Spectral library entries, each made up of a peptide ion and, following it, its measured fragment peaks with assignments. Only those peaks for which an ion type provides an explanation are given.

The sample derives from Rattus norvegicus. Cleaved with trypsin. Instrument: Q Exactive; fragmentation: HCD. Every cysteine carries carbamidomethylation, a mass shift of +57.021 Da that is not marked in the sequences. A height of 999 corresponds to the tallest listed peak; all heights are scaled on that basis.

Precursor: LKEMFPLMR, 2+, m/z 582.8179
175.119	378	y1+
224.174	62	b2-H2O+
242.187	182	b2+
371.232	85	b3+
499.270	77	y4-NH3+
516.297	193	y4+
663.374	117	y5+
794.406	254	y6+
905.454	125	y7-H2O+
923.453	999	y7+
Probability correct: 99%